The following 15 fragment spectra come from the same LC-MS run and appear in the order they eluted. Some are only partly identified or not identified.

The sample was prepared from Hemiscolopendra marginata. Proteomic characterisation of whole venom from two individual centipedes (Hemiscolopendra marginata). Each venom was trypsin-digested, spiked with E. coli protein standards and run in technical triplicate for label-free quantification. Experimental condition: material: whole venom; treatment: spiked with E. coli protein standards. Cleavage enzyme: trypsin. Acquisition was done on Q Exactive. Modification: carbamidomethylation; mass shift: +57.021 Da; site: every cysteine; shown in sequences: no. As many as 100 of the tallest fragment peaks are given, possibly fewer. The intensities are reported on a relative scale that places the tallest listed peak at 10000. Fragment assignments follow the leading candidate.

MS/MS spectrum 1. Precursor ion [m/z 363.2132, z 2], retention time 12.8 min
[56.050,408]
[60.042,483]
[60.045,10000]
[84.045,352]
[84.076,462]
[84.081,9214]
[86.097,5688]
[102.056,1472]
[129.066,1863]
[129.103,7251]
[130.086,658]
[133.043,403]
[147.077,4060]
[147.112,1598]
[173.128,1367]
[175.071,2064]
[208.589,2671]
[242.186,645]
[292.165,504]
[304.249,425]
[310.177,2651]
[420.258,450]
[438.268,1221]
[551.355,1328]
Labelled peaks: -
Best hit: no peptide assigned

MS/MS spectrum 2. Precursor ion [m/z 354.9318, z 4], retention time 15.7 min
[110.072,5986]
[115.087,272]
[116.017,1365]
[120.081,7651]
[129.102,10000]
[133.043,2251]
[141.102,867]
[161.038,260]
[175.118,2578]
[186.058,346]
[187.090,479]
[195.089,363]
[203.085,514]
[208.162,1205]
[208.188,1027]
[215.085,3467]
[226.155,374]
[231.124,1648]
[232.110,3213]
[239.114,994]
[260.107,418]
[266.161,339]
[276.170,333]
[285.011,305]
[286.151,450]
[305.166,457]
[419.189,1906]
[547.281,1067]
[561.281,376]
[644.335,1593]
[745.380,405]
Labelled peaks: [(175.118, "y1 +R"), (419.189, "y3 +DE"), (547.281, "y4 +K"), (644.335, "y5 +P"), (745.380, "y6 +T"), (260.107, "b2 +CV"), (286.151, "y2-H2O"), (133.043, "a1"), (232.110, "a2"), (226.155, "int(PK)"), (239.114, "int(HT)"), (266.161, "int(KH)"), (276.170, "int(FK)"), (110.072, "immonium H"), (120.081, "immonium F")]
Best hit: CVFKHTPKDER
Confidence in the match: 0.99
PTMs: only the fixed ones
Bond coverage: 6 of 10

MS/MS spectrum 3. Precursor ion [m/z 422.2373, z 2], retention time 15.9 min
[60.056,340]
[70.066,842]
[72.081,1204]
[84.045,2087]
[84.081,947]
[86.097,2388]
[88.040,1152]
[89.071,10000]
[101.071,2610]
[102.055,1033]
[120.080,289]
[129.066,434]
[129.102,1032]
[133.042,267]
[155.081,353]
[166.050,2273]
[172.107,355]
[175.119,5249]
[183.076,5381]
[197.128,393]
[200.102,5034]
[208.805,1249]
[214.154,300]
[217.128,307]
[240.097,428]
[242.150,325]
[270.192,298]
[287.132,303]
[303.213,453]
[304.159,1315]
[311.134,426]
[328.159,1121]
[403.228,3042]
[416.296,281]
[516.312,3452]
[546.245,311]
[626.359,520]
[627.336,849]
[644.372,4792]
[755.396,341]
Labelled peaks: [(175.119, "y1 +R"), (304.159, "y2 +E"), (403.228, "y3 +V"), (516.312, "y4 +I"), (644.372, "y5 +Q"), (200.102, "b2 +AQ"), (328.159, "b3 +Q"), (287.132, "y2-NH3"), (626.359, "y5-H2O"), (627.336, "y5-NH3"), (755.396, "y6-NH3"), (183.076, "b2-NH3"), (311.134, "b3-NH3"), (172.107, "a2"), (214.154, "int(QI-CO)"), (242.150, "int(QI)"), (72.081, "immonium V"), (84.045, "immonium E-H2O"), (86.097, "immonium L/I"), (101.071, "immonium Q"), (102.055, "immonium E")]
Best hit: AQQIVER
Confidence in the match: 0.99
PTMs: none
Bond coverage: 5 of 6
Protein match: Cysteine-rich venom protein (A0A646QDZ6)

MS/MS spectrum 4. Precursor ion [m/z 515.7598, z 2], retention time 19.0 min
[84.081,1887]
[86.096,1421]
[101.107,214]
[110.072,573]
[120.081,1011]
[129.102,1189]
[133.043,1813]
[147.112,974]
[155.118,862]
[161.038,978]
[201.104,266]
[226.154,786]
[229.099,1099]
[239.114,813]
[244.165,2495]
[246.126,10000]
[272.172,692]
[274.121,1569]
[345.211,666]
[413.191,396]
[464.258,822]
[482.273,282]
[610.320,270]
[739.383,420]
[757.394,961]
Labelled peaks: [(147.112, "y1 +K"), (244.165, "y2 +P"), (345.211, "y3 +T"), (482.273, "y4 +H"), (757.394, "y6 +FQ"), (274.121, "b2 +CI"), (129.102, "y1-H2O"), (226.154, "y2-H2O"), (464.258, "y4-H2O"), (739.383, "y6-H2O"), (133.043, "a1"), (246.126, "a2"), (239.114, "int(HT)"), (413.191, "int(FQH)"), (84.081, "immonium K-NH3"), (86.096, "immonium L/I"), (101.107, "immonium K"), (110.072, "immonium H"), (120.081, "immonium F")]
Best hit: CIFQHTPK
Confidence in the match: 0.99
PTMs: only the fixed ones
Bond coverage: 5 of 7
Protein match: Cysteine-rich venom protein (A0A646QFR5)

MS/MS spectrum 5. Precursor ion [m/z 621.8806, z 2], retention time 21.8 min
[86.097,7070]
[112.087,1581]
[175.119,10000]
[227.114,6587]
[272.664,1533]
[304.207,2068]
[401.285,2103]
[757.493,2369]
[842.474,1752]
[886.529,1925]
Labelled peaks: [(175.119, "y1 +R"), (401.285, "y3 +IL"), (757.493, "y6 +KVE"), (886.529, "y7 +E"), (842.474, "b7"), (227.114, "b2-NH3"), (86.097, "immonium L/I"), (112.087, "immonium R-NH3")]
Best hit: SRIEKVEILR
Confidence in the match: 0.90
PTMs: none
Bond coverage: 4 of 9

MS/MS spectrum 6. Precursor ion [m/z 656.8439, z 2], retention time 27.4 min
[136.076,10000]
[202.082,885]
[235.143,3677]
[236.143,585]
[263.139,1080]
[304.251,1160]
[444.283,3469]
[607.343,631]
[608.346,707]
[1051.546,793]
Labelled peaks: [(444.283, "y4"), (607.343, "y5 +Y"), (263.139, "b2 +VY"), (235.143, "a2"), (202.082, "int(SN)"), (136.076, "immonium Y")]
Best hit: VYSNIEYPTVK
Confidence in the match: 0.90
PTMs: none
Bond coverage: 3 of 10
Protein match: Venom protein (A0A646QF75)

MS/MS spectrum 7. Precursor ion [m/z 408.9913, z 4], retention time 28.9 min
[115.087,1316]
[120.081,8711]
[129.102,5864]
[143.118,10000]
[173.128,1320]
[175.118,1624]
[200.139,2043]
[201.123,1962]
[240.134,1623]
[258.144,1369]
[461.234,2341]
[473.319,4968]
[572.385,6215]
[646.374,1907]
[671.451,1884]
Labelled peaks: [(175.118, "y1 +R"), (473.319, "y4 +GIK"), (572.385, "y5 +V"), (671.451, "y6 +V"), (461.234, "b5"), (200.139, "y3-NH3 2+"), (173.128, "int(SL-CO)"), (201.123, "int(SL)"), (240.134, "int(GSL-H2O)"), (258.144, "int(GSL)"), (120.081, "immonium F")]
Best hit: TKSSGPFGSLVVGIKR
Confidence in the match: 0.90
PTMs: none
Bond coverage: 5 of 15
Protein match: Scol-GGT (A0A646QER6)

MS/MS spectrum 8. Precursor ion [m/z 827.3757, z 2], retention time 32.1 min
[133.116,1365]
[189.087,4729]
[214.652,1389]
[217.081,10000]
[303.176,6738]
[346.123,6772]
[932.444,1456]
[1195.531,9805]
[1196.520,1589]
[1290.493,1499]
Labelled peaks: [(303.176, "y2 +QR"), (1195.531, "y10"), (217.081, "b2 +SE"), (346.123, "b3 +E"), (189.087, "a2")]
Best hit: SEELPSEMGIYDQR
Confidence in the match: 0.90
PTMs: none
Bond coverage: 4 of 13

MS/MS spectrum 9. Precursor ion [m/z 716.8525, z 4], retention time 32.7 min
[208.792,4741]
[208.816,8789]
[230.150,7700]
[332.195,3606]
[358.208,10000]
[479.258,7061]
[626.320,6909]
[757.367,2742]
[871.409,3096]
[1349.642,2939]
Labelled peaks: [(332.195, "y3 +GQK"), (479.258, "y4 +F"), (626.320, "y5 +F"), (757.367, "y6 +M"), (871.409, "y7 +N"), (230.150, "b2 +TK"), (358.208, "b3 +Q")]
Best hit: TKQPEVIDAREEAPAAASENMFFGQK
Confidence in the match: 0.90
PTMs: none
Bond coverage: 7 of 25

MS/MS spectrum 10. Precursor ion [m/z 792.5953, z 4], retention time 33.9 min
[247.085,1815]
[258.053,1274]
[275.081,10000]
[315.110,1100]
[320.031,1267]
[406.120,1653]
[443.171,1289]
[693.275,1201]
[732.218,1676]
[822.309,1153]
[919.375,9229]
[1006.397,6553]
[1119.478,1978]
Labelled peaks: [(693.275, "y5"), (822.309, "y6 +E"), (919.375, "y7 +P"), (1006.397, "y8 +S"), (1119.478, "y9 +L"), (275.081, "b2 +NC"), (406.120, "b3 +M"), (258.053, "b2-NH3"), (247.085, "a2")]
Best hit: NCMPACNILKDKWCEQLSPECCPTR
Confidence in the match: 0.90
PTMs: only the fixed ones
Bond coverage: 7 of 24
Protein match: SLPTX10 (A0A646QD99)

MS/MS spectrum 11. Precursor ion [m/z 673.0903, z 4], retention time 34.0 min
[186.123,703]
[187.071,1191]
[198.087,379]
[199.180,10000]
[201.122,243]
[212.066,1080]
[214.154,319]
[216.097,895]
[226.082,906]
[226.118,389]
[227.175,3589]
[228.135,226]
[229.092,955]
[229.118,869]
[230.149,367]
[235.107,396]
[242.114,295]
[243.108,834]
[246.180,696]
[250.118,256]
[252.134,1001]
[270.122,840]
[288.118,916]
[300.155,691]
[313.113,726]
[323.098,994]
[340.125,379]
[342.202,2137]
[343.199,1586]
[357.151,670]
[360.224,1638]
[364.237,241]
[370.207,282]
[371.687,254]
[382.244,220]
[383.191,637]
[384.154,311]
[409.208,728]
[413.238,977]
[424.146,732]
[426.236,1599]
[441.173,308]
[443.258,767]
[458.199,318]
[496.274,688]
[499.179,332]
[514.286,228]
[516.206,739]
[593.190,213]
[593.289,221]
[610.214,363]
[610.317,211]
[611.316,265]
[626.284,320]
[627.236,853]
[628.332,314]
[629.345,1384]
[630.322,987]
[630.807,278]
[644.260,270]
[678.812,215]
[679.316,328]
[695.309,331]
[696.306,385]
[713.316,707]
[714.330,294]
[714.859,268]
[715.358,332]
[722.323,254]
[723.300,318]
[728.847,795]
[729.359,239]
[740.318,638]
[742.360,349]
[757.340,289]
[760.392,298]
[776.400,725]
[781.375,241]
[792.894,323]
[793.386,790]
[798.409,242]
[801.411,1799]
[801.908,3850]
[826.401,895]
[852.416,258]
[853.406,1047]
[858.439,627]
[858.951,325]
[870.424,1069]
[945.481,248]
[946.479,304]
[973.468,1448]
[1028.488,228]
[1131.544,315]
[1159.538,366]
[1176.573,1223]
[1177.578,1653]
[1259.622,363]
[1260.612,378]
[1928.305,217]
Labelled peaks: -
Best hit: not identified

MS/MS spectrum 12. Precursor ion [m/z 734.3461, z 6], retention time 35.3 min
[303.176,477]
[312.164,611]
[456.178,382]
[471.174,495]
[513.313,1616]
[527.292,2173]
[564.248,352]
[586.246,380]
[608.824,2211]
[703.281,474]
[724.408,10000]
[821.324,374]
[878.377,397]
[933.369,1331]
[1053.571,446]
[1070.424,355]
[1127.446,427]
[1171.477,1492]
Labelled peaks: [(303.176, "y2 +QR"), (513.313, "y4 +PL"), (724.408, "y6 +PN"), (1053.571, "y10"), (527.292, "y10 2+"), (608.824, "y11 2+ +Y"), (703.281, "b6"), (933.369, "b8 +TE"), (1070.424, "b9 +H"), (1171.477, "b10 +T"), (586.246, "b10 2+"), (821.324, "b14 2+"), (456.178, "int(YEY)"), (471.174, "int(PEED)")]
Best hit: AAERCDTEHTPEEDLFTSKYEYVGENLYGGSKPNPLQR
Confidence in the match: 0.90
PTMs: only the fixed ones
Bond coverage: 10 of 37
Protein match: Cysteine-rich venom protein (A0A646QGS6)

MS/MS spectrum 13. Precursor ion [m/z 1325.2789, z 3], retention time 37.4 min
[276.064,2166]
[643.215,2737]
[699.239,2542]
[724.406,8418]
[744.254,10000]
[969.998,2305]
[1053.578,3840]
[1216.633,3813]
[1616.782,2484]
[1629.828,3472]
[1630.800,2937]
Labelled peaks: [(724.406, "y6"), (1053.578, "y10"), (1216.633, "y11 +Y"), (1629.828, "y15"), (276.064, "b2 +CD"), (643.215, "b5 +TEH"), (744.254, "b6 +T")]
Best hit: CDTEHTPEEDLFTSKYEYVGENLYGGSKPNPLQR
Confidence in the match: 0.60

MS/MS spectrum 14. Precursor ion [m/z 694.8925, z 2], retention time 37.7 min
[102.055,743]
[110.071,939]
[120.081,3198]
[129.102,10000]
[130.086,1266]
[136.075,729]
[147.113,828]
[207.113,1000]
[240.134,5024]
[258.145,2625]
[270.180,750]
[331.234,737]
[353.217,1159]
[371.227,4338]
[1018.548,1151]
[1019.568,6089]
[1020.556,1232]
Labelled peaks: -
Best hit: none found

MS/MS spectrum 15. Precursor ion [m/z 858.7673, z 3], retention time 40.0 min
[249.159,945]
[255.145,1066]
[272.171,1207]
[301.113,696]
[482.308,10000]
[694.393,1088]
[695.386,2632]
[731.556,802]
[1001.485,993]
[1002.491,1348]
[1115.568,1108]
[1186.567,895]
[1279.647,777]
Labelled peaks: [(272.171, "y2 +PR"), (482.308, "y4 +PI"), (694.393, "y6 +PD"), (1001.485, "y9 +GSY"), (255.145, "y2-NH3"), (1279.647, "b11-H2O"), (301.113, "int(GEN)")]
Best hit: TSKYQYLGENIYIGSYPDPIPR
Confidence in the match: 0.60